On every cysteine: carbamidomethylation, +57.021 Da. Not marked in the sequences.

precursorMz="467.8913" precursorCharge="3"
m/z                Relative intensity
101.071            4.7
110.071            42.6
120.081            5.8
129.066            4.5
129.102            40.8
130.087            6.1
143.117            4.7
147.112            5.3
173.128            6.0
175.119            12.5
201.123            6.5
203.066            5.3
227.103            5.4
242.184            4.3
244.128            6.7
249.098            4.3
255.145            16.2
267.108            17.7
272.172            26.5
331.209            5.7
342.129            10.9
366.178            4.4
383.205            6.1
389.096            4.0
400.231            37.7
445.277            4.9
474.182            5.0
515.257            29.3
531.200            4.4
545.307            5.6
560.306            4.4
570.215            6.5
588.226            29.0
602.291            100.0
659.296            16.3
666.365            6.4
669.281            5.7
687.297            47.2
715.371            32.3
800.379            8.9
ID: KDDDGGVISDQPR
Posterior probability: 0.99
Chemical formula: C56H92N18O24; Theoretical neutral mass: 1400.6532 Da; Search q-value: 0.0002; Protein match: Synaptosomal-associated protein (ric-4, A5PEW5); Observed mass: 1400.652 Da
What each peak is:
imm(Q)	101.071
int(IS-CO)	173.128
y1	175.119
int(IS)	201.123
int(SD)	203.066
b2-NH3	227.103
b2	244.128
y2-NH3	255.145
y2	272.172
b3-NH3	342.129
y3-NH3	383.205
y3	400.231
b4	474.182
y4	515.257
b5	531.200
b6-H2O	570.215
b6	588.226
y5	602.291
a7	659.296
b7-H2O	669.281
b7	687.297
y6	715.371
b8	800.379

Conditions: The sample was sourced from Caenorhabditis elegans. The sample: material: whole animals, neuronal proteins labelled by TurboID; genotype: pkc-1(nj3) loss of function; pan-neuronal TurboID; time: young adult; extract: streptavidin-enriched proteins, total peptides. The proteins were cleaved with trypsin. Precursors were fragmented using HCD; instrument: Q Exactive HF.